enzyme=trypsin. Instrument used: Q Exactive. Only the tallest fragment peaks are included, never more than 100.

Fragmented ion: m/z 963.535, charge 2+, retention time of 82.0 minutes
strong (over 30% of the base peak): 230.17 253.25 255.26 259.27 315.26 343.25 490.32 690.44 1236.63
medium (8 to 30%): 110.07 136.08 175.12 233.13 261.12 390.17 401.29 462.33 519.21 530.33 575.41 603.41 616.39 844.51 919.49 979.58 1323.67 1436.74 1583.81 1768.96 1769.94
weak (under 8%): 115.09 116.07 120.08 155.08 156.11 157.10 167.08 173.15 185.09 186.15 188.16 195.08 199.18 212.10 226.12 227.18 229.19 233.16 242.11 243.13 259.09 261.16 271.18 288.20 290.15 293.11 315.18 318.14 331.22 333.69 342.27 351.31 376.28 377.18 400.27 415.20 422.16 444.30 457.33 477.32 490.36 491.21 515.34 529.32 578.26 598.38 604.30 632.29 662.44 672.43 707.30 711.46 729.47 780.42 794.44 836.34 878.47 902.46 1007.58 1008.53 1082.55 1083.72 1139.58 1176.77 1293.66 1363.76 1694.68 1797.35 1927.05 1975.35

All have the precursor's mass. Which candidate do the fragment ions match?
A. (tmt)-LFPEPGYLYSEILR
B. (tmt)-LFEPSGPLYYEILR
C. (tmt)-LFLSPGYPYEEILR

(tmt)-LFLSPGYPYEEILR, option C. Looking at matched b and y ions, we get 9 for A, 8 for B and 17 for C.

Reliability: 99%
Peak labels:
175.12,y1
288.20,y2
401.29,y3
530.33,y4
919.49,y7
1082.55,y8
1139.58,y9
1236.63,y10
1323.67,y11
1436.74,y12
1583.81,y13
343.25,b1
490.32,b2
603.41,b3
690.44,b4
844.51,b6
1007.58,b7
271.18,y2-NH3
902.46,y7-NH3
672.43,b4-H2O
315.26,a1
462.33,a2
575.41,a3
662.44,a4
979.58,a7
155.08,int PG
157.10,int SP-CO
167.08,int SP-H2O
185.09,int SP
199.18,int IL-CO
227.18,int IL
233.13,int YP-CO
233.16,int FL-CO
242.11,int SPG
243.13,int EI
259.09,int EE
261.12,int YP
261.16,int FL
293.11,int YE
318.14,int PGY
390.17,int PYE
415.20,int PGYP
422.16,int YEE
519.21,int PYEE
578.26,int PGYPY
632.29,int PYEEI
707.30,int PGYPYE
120.08,F immonium
136.08,Y immonium
230.17,cleaved tag